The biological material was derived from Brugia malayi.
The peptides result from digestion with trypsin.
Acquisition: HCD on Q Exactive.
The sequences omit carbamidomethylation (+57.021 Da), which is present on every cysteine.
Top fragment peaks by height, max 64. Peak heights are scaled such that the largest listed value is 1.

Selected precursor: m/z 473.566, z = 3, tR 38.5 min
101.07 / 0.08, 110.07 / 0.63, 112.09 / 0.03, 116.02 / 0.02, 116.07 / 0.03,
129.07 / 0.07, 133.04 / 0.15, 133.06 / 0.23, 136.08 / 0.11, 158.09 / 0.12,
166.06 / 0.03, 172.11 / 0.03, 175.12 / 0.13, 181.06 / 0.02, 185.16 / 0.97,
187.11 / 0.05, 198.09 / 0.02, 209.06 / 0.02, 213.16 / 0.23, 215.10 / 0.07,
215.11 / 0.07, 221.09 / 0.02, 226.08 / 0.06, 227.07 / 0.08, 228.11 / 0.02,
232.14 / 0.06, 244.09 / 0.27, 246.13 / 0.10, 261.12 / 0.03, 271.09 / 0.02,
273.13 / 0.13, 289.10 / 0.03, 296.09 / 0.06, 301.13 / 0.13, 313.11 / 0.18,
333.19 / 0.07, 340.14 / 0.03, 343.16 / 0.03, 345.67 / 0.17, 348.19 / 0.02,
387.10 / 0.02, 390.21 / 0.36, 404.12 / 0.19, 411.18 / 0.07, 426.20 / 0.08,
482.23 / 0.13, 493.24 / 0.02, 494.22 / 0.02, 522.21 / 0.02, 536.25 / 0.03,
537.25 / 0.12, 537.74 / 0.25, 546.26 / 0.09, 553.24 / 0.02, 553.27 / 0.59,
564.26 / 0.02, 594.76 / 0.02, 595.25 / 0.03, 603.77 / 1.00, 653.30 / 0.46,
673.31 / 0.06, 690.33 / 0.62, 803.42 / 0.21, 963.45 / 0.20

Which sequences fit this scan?
IVDQCIHYGTGR
ID confidence: secure

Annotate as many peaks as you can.
- Imm-Q, 101.07
- Imm-H, 110.07
- Imm-R-NH3, 112.09
- Imm-C(cam), 133.04
- Imm-Y, 136.08
- y1-NH3, 158.09
- y1, 175.12
- a2, 185.16
- internal VD-CO, 187.11
- b2, 213.16
- internal VD, 215.10
- y2-NH3, 215.11
- internal YG, 221.09
- y2, 232.14
- internal DQ, 244.09
- internal HY-CO, 273.13
- internal QC, 289.10
- internal HY, 301.13
- y3, 333.19
- internal VDQ, 343.16
- y6 2+, 345.67
- y4, 390.21
- internal DQC, 404.12
- internal CIH, 411.18
- y8 2+, 482.23
- y5-NH3, 536.25
- y9-H2O 2+, 537.25
- y9-NH3 2+, 537.74
- y9 2+, 546.26
- y5, 553.27
- y10-H2O 2+, 594.76
- y10-NH3 2+, 595.25
- y10 2+, 603.77
- y11 2+, 653.30
- y6-NH3, 673.31
- y6, 690.33
- y7, 803.42
- y8, 963.45

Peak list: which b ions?
b2.